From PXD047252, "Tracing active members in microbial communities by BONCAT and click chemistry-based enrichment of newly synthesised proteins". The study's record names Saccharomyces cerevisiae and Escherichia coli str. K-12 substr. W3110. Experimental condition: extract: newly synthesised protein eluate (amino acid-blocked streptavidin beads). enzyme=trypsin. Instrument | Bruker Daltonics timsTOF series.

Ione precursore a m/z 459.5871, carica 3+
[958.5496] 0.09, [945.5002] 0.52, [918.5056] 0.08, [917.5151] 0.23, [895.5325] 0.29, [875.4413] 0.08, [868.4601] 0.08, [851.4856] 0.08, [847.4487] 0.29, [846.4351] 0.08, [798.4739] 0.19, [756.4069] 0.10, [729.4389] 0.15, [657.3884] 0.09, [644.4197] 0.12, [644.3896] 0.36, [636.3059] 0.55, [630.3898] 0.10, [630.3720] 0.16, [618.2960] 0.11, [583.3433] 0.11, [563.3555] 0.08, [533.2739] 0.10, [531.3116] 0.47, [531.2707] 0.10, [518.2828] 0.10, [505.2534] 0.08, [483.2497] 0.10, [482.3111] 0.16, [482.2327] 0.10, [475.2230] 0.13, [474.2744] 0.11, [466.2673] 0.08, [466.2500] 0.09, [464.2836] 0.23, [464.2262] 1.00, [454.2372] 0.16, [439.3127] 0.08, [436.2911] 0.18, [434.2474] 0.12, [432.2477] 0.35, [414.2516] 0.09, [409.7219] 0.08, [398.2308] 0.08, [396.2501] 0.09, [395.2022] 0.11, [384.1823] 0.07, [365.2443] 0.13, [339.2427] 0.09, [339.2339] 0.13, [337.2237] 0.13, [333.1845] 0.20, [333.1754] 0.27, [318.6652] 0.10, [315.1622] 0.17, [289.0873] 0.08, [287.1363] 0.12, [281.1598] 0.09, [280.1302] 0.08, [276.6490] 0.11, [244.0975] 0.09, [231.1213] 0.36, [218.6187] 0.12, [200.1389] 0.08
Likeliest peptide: SEKHPGPLVVEGK 0.99
Theoretical neutral mass: 1375.7460 Da; Mass error: -4.7 ppm; Explained intensity: 50%; From protein: Sulfite reductase [NADPH] hemoprotein beta-component (cysI, Q8X7U2); Residues: 2-14; Observed mass: 1375.739 Da; Order taken from the database: S1-H4, E11-K13
Assigned peaks:
[958.5496] 0.09 = n/a, [945.5002] 0.52 = b9, [918.5056] 0.08 = n/a, [917.5151] 0.23 = a9, [895.5325] 0.29 = y9, [875.4413] 0.08 = n/a, [868.4601] 0.08 = n/a, [851.4856] 0.08 = n/a, [847.4487] 0.29 = n/a, [846.4351] 0.08 = b8, [798.4739] 0.19 = y8, [756.4069] 0.10 = n/a, [729.4389] 0.15 = n/a, [657.3884] 0.09 = n/a, [644.4197] 0.12 = n/a, [644.3896] 0.36 = y6, [636.3059] 0.55 = b6, [630.3898] 0.10 = n/a, [630.3720] 0.16 = n/a, [618.2960] 0.11 = b6-H2O, [583.3433] 0.11 = n/a, [563.3555] 0.08 = internal-PGPLVV, [533.2739] 0.10 = n/a, [531.3116] 0.47 = y5, [531.2707] 0.10 = n/a, [518.2828] 0.10 = n/a, [505.2534] 0.08 = n/a, [483.2497] 0.10 = n/a, [482.3111] 0.16 = n/a, [482.2327] 0.10 = b4, [475.2230] 0.13 = n/a, [474.2744] 0.11 = n/a, [466.2673] 0.08 = n/a, [466.2500] 0.09 = n/a, [464.2836] 0.23 = internal-PGPLV, [464.2262] 1.00 = b4-H2O, [454.2372] 0.16 = a4, [439.3127] 0.08 = n/a, [436.2911] 0.18 = n/a, [434.2474] 0.12 = n/a, [432.2477] 0.35 = y4, [414.2516] 0.09 = n/a, [409.7219] 0.08 = n/a, [398.2308] 0.08 = n/a, [396.2501] 0.09 = n/a, [395.2022] 0.11 = internal-EKH, [384.1823] 0.07 = n/a, [365.2443] 0.13 = n/a, [339.2427] 0.09 = n/a, [339.2339] 0.13 = n/a, [337.2237] 0.13 = n/a, [333.1845] 0.20 = n/a, [333.1754] 0.27 = y3, [318.6652] 0.10 = n/a, [315.1622] 0.17 = y3-H2O, [289.0873] 0.08 = n/a, [287.1363] 0.12 = n/a, [281.1598] 0.09 = n/a, [280.1302] 0.08 = n/a, [276.6490] 0.11 = n/a, [244.0975] 0.09 = n/a, [231.1213] 0.36 = n/a, [218.6187] 0.12 = n/a, [200.1389] 0.08 = n/a